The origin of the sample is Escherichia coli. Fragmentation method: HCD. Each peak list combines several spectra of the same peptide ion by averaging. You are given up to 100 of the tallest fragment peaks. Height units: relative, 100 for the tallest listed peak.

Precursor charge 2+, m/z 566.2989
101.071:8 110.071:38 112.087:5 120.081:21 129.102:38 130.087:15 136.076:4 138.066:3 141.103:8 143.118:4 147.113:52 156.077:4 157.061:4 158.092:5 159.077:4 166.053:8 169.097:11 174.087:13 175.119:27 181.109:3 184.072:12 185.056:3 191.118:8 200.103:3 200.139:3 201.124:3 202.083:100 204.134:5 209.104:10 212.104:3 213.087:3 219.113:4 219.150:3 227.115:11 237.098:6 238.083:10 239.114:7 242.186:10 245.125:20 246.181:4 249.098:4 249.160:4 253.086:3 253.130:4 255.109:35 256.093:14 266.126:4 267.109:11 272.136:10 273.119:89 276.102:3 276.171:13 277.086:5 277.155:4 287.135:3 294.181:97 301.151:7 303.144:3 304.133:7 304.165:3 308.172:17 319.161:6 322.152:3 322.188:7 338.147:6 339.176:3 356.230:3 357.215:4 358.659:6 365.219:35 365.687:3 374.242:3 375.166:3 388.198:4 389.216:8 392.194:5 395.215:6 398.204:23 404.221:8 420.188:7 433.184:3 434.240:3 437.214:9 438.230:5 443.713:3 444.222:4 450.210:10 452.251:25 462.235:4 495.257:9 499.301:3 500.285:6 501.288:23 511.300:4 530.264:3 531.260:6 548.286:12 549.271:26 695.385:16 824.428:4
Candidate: VAHEPSHQVK (prob. 0.90)
Modified residues: none
Molecular formula: C49H78N16O15
Bonds covered: 6 of 9
Source protein: Uncharacterized HTH-type transcriptional regulator YgbI (ygbI, P52598)
Position in protein: 62-71
Residues the ladder does not order: V1-H3, P5-S6
Peak assignments:
mz,ion
101.071,imm Q
110.071,imm H
129.102,y1-H2O+
130.087,y1-NH3+
143.118,a2+
147.113,y1+
246.181,y2+
308.172,b3+
356.230,y3-H2O+
357.215,y3-NH3+
374.242,y3+
437.214,b4+
443.713,b8++
511.300,y4+
695.385,y6+
824.428,y7+